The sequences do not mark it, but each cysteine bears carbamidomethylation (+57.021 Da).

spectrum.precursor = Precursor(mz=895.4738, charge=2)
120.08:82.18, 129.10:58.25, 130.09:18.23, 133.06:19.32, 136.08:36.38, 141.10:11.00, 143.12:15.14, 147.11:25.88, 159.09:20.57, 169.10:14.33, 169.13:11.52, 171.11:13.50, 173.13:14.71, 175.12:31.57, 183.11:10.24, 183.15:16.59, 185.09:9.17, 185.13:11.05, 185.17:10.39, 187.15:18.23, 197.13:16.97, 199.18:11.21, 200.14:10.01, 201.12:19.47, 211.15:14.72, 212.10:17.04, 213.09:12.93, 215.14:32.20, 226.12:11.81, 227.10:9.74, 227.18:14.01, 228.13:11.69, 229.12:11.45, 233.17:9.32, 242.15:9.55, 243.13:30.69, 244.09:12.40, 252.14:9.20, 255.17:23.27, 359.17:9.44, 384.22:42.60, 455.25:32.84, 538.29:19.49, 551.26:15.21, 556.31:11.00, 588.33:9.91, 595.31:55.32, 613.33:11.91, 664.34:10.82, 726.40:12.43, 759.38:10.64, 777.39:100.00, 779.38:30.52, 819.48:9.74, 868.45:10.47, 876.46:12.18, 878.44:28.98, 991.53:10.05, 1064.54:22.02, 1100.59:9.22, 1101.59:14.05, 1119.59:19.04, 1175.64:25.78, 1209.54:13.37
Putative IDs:
- (+27.99)-LLEATGISTVPGSGFGQK	0.90
Molecular formula: C79H128N20O27
Error: +4.1 ppm
Share of listed intensity explained: 43%
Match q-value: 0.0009
Observed mass: 1788.933 Da
Peak assignments: immonium F 120.08 | y1-H2O+ 129.10 | y1-NH3+ 130.09 | y1+ 147.11 | a2+ 227.18 | b2+ 255.17 | b3+ 384.22 | b4+ 455.25 | b5-H2O+ 538.29 | b5+ 556.31 | b6-H2O+ 595.31 | b6+ 613.33 | b7+ 726.40 | y8-H2O+ 759.38 | y8+ 777.39 | y9+ 876.46 | y11+ 1064.54

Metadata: Taxon: Arabidopsis thaliana. Conditions of this sample: strain: Col-0; genotype: wild type; material: seedlings (cotyledons); treatment: none (no lincomycin); time: 6 days after sowing; extract: soluble protein fraction. The peptides result from digestion with trypsin. Mass spectrometer used: Q Exactive.